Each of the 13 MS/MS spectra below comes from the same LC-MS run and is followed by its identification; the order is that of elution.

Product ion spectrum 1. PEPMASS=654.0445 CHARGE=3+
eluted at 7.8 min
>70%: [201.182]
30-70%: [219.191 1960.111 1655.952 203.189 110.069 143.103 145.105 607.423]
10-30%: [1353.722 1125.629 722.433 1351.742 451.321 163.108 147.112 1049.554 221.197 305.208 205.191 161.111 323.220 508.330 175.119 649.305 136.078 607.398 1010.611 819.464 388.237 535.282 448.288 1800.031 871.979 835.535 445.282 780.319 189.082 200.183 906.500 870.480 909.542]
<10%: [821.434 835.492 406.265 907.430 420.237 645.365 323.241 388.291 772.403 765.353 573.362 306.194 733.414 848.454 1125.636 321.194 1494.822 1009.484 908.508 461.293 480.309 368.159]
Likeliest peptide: [iTRAQ8plex]-TGK[iTRAQ8plex]DDIDVGK[iTRAQ8plex], probability 90%
Matched intensity: 14%
Residues the ladder does not order: G2-K3
What each peak is:
b1	406.27
b3 2+	448.29
y1	451.32
y2	508.33
y3	607.40
y4	722.43
y5	835.54
b4	1010.61
b5	1125.64
b7	1353.72

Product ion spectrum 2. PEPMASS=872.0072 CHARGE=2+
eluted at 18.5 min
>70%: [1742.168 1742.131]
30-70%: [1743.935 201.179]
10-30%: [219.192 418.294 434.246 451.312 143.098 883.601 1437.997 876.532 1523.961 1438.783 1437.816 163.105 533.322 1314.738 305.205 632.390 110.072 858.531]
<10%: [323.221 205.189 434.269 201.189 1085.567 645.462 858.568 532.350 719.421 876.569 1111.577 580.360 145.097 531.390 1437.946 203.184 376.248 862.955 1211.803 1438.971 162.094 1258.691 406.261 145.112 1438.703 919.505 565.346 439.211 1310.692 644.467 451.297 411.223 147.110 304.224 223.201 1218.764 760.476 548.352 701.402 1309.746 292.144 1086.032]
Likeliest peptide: [iTRAQ8plex]-EVVSAEMIEK[iTRAQ8plex], probability 90%
Matched intensity: 11%
Residues the ladder does not order: A5-E6, M7-I8
What each peak is:
a1	406.26
y1	451.31
b2	533.32
y2	580.36
b3	632.39
b4-H2O	701.40
b4	719.42
b6	919.51
y7	1111.58
y9	1309.75

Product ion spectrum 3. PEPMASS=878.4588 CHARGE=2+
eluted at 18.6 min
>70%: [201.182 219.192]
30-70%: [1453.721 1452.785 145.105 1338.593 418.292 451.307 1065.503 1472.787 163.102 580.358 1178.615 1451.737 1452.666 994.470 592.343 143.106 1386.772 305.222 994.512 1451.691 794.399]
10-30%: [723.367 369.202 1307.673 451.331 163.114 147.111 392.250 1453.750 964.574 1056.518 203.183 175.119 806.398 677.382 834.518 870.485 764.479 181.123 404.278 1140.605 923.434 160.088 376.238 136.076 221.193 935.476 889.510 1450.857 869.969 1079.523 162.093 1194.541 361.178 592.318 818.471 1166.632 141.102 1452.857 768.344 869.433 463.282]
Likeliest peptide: [iTRAQ8plex]-IGSGSDEELNQFR, probability 90%
Matched intensity: 12%
Residues the ladder does not order: G2-S3, G4-D6, L9-F12
What each peak is:
y1	175.12
b1	418.29
y5	677.38
precursor-H2O 2+	869.43
y7	935.48
b8	1079.52
y10	1194.54
y12	1338.59

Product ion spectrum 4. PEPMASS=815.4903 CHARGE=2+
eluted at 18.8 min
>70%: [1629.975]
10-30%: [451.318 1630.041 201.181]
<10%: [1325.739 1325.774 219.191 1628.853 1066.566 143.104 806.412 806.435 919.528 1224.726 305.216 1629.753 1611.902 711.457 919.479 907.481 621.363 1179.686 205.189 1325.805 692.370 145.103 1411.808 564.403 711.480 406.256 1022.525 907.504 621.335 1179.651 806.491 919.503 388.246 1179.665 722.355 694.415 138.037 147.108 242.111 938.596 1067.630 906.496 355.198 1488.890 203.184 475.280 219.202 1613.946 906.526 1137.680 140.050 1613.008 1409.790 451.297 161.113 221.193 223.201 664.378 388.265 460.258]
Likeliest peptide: [iTRAQ8plex]-TSGAANIFIK[iTRAQ8plex], probability 99%
Matched intensity: 47%
Residues the ladder does not order: G3-A4
What each peak is:
b1	406.26
y1	451.32
b2-H2O	475.28
y2	564.40
b4	621.36
y3	711.48
b6	806.44
precursor-H2O 2+	806.49
b7	919.50
y5	938.60
b8	1066.57
y8	1137.68
b9	1179.67
y9	1224.73
precursor	1629.98

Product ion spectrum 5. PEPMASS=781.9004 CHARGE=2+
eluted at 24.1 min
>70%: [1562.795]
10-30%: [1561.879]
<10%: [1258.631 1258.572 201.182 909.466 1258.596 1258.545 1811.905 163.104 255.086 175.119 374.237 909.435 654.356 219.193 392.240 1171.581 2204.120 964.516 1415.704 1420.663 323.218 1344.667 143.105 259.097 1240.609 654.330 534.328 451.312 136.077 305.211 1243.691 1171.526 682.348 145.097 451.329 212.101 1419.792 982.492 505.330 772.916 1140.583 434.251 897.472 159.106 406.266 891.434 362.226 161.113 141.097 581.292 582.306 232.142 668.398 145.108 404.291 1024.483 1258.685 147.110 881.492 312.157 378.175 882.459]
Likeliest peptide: [iTRAQ8plex]-SFDQVTWYGR, probability 90%
Matched intensity: 43%
Residues the ladder does not order: Q4-T6, W7-Y8
What each peak is:
Imm-Y	136.08
y1	175.12
y2	232.14
intact tag	305.21
y3-NH3	378.18
b1	392.24
y4	581.29
b3	654.33
y7-H2O	891.43
y7	909.47
b6-H2O	964.52
y8	1024.48
precursor	1562.80

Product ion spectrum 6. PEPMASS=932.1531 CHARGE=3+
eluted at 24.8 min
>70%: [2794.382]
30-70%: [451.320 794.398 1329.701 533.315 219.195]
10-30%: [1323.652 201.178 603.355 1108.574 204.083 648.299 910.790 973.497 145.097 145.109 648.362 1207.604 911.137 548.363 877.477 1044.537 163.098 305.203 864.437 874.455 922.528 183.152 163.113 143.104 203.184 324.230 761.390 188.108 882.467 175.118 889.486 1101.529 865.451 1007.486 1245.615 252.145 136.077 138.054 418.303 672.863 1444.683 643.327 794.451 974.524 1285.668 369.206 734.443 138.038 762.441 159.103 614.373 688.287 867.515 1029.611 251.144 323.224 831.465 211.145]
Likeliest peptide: [iTRAQ8plex]-K[iTRAQ8plex]YEAEDQDVSM[Oxidation]LLSEQER, probability 90%
Matched intensity: 24%
Residues the ladder does not order: K1-E3, A4-D6, Q7-D8, V9-M11, S14-E17
What each peak is:
Imm-Y	136.08
y1	175.12
y5	648.30
b6 2+	672.86
y6	761.39
b8 2+	794.40
y7	874.46
b3	1029.61
b14-H2O 2+	1108.57
y10	1207.60
precursor	2794.38

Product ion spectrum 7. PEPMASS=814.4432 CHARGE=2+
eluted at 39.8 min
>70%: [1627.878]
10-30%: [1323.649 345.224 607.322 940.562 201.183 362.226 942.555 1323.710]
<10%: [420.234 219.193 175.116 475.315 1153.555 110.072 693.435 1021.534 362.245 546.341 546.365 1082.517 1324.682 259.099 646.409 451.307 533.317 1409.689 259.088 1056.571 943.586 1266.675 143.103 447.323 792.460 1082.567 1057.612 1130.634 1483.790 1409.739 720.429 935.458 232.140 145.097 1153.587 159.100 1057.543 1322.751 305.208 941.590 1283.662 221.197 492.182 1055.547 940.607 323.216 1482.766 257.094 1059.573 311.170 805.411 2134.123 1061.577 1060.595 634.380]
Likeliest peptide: [iTRAQ8plex]-GIAFVNDFDIGR, probability 99%
Matched intensity: 39%
Residues the ladder does not order: G1-I2, V5-D7, F8-D9
What each peak is:
y1	175.12
y2	232.14
y3	345.22
a2	447.32
b2	475.32
b3	546.37
y5	607.32
b4	693.44
y8	935.46
y9	1082.52
y10	1153.56
b9	1283.66
precursor	1627.88

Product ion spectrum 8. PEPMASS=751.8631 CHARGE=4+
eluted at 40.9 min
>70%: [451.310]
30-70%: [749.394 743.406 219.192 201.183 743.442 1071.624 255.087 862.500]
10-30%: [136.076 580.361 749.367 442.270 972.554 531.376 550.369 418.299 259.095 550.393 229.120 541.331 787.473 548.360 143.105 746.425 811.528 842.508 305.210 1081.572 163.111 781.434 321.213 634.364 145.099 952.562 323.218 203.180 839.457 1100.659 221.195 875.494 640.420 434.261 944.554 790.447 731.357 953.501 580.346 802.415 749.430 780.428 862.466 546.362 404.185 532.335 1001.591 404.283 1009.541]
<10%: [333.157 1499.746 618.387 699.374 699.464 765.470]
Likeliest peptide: [iTRAQ8plex]-TVEDIFSSGTGEFDEDEVYEK[iTRAQ8plex], probability 90%
Matched intensity: 28%
Residues the ladder does not order: T1-E3, S7-E17
What each peak is:
Imm-Y	136.08
intact tag	305.21
y1	451.31
y2	580.36
b3	634.36
y3	743.41
b4	749.39
y4	842.51
b5	862.47
y5-H2O	953.50
b6	1009.54

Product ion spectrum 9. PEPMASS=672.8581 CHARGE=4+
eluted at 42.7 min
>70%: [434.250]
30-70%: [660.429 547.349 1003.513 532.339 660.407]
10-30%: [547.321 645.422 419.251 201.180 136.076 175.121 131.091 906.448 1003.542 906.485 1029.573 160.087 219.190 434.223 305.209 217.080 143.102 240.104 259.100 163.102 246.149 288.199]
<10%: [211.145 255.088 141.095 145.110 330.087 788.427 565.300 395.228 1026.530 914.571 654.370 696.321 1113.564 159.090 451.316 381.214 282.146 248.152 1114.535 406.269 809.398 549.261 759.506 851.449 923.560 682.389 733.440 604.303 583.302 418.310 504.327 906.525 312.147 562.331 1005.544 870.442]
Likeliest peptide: [iTRAQ8plex]-EILPPSLTSVSEQPPLFDGTTR, probability 90%
Matched intensity: 35%
Residues the ladder does not order: P4-Q13, P15-L16, D18-T21
What each peak is:
y1	175.12
internal PPS	282.15
internal LPPS	395.23
b1	434.25
b2	547.35
y5	549.26
b3	660.43
y6	696.32
y15-NH3 2+	809.40
y8	906.49
b6-H2O	923.56
y9	1003.51
y10-H2O	1113.56
y10-NH3	1114.54

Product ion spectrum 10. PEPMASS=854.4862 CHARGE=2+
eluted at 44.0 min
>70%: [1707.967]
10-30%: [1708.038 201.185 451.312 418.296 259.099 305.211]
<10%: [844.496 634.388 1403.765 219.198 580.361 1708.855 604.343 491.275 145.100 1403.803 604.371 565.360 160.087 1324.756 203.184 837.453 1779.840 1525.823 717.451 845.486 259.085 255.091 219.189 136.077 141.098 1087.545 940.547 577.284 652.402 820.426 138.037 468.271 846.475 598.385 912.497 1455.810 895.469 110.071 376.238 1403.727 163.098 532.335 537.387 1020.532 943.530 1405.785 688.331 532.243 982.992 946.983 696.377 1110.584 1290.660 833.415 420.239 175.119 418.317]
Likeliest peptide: [iTRAQ8plex]-LFSLSEEFK[iTRAQ8plex], probability 90%
Matched intensity: 36%
Residues the ladder does not order: L4-E7
What each peak is:
intact tag	305.21
b1	418.30
y1	451.31
b2	565.36
y2	598.39
b3-H2O	634.39
b3	652.40
precursor-H2O 2+	845.49
b7	1110.58
y8	1290.66
precursor	1707.97

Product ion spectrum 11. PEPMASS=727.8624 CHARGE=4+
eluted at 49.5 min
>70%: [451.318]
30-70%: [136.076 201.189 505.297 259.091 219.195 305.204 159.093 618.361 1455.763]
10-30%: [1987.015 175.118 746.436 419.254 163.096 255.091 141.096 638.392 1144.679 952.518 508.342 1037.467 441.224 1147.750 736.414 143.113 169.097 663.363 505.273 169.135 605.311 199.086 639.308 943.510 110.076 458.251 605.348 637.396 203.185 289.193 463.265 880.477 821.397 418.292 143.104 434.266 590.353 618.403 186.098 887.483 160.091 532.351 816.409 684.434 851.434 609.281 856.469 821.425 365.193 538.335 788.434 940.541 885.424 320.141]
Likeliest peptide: [iTRAQ8plex]-EALQYVDELHQAGIDTSEFPWR, probability 90%
Matched intensity: 22%
Residues the ladder does not order: E1-A2, L3-Q4, Y5-A12, G13-I14, S17-E18, P20-W21
What each peak is:
Imm-Y	136.08
Imm-W	159.09
y1	175.12
y3-NH3	441.22
y3	458.25
b2	505.30
y4	605.31
b4	746.44
y6	821.40
b12 2+	851.43
y8	1037.47
b15	1987.02

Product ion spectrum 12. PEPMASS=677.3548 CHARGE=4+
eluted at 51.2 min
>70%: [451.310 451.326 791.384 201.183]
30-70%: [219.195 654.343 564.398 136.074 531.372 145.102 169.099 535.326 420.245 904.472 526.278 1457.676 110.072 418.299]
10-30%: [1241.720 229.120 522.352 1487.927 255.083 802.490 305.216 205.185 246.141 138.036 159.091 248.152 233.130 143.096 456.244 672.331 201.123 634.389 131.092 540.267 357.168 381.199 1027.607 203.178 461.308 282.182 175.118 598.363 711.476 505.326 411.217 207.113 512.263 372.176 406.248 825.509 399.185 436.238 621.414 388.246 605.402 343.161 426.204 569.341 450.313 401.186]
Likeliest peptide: [iTRAQ8plex]-DAYHLFYENLQSLDELK[iTRAQ8plex], probability 99%
Matched intensity: 27%
Residues the ladder does not order: A2-Y3, Y7-E8, L10-E15
What each peak is:
Imm-H	110.07
Imm-Y	136.07
b1	420.25
y1	451.33
b6 2+	526.28
y2	564.40
b3	654.34
b8 2+	672.33
b4	791.38
b5	904.47
b9	1457.68

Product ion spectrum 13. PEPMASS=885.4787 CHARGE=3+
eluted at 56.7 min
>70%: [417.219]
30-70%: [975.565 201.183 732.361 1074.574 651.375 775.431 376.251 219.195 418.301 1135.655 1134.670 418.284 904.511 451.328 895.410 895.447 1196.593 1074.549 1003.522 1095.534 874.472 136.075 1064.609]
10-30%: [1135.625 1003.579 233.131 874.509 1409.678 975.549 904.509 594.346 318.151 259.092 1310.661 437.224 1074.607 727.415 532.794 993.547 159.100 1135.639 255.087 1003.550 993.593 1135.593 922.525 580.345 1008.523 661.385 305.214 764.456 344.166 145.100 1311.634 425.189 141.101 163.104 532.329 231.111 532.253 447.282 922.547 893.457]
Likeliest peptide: [iTRAQ8plex]-INENVEAPYGFLEFFEK[iTRAQ8plex], probability 90%
Matched intensity: 18%
Residues the ladder does not order: N2-E3, P8-F14, F15-E16
What each peak is:
Imm-Y	136.08
intact tag	305.21
b1	418.30
y1	451.33
b3	661.39
y3	727.42
b4	775.43
b5	874.51
a6	975.55
b6	1003.55
b7	1074.57

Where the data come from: Sampled organism(s): Arachis hypogaea. Proteomic identification and quantitation of peanut shells under different treatment conditions. Samples were iTRAQ-labelled, pooled into two multiplexed sets, and each set was separated into high-pH reversed-phase fractions analysed by LC-MS/MS. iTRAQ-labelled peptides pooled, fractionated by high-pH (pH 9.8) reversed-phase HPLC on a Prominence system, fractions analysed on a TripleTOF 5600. Sample conditions: run type: fraction series; material: shell; extract: high-pH reversed-phase peptide fraction; itraq channels: mixed treatment conditions. Protein digestion was performed with trypsin. What were the spectra measured on? TripleTOF 5600.